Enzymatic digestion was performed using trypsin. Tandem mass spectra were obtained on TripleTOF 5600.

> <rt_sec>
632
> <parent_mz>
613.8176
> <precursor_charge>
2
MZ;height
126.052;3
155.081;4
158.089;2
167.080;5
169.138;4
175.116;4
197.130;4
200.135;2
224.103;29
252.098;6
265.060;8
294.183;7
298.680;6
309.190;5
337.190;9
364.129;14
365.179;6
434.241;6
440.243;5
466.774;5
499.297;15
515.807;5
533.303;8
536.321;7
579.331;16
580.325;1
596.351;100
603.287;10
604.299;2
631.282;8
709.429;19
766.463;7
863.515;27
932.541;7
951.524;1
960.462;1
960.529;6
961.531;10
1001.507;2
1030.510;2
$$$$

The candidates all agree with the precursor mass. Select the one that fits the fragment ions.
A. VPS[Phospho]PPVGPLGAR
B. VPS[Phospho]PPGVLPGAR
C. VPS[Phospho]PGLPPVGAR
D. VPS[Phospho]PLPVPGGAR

Option C: VPS[Phospho]PGLPPVGAR.

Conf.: 99%
Annotation:
* 155.081 = int. PG
* 175.116 = y1
* 197.130 = b2
* 265.060 = int. PS[Phospho]
* 294.183 = int. PPV
* 298.680 = y6++
* 364.129 = b3
* 466.774 = y10-H3PO4++
* 499.297 = y5
* 533.303 = b6-H3PO4
* 579.331 = y6-NH3
* 596.351 = y6
* 603.287 = a6
* 631.282 = b6
* 709.429 = y7
* 766.463 = y8
* 863.515 = y9
* 932.541 = y10-H3PO4
* 1030.510 = y10